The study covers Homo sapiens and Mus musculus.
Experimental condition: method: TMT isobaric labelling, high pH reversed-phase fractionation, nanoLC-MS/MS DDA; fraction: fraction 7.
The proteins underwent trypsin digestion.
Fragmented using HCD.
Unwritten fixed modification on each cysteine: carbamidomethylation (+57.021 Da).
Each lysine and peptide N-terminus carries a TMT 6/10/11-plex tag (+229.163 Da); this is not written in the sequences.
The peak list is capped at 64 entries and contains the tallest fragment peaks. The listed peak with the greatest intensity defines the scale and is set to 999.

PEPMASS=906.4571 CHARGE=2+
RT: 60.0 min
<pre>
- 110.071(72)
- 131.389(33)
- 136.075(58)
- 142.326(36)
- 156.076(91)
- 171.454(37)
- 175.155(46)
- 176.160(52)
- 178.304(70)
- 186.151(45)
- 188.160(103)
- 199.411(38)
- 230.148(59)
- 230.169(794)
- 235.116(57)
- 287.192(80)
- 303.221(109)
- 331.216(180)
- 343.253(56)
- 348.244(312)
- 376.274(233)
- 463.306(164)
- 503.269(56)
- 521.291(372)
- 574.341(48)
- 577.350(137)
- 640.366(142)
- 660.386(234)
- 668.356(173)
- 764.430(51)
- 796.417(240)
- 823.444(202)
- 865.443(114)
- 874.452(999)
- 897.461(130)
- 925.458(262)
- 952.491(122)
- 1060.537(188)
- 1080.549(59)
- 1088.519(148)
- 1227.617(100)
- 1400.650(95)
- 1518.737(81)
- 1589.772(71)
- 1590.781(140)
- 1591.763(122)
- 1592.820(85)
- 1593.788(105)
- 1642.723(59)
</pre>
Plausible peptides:
1. TW(kyn)FQEYM(ox)NSK 0.90
Modified residues: oxidation to kynurenine on W2 and oxidation on M7; Theoretical neutral mass: 1810.8966 Da; Precursor mass error: +1.7 ppm; Share of listed intensity explained: 67%; Bonds covered: 9 of 9
Marked peaks:
y1 +K: 376.274
y2 +S: 463.306
y3 +N: 577.350
b1 +T: 331.216
b2 +W(kyn): 521.291
b3 +F: 668.356
b4 +Q: 796.417
b5 +E: 925.458
b6 +Y: 1088.519
y4-CH4SO: 660.386
y5-CH4SO: 823.444
y6-CH4SO: 952.491
y7-CH4SO: 1080.549
y8-CH4SO: 1227.617
a1: 303.221
a3: 640.366
a5: 897.461
p-CH4SO^2+: 874.452
immonium Y: 136.075
tag ion: 230.169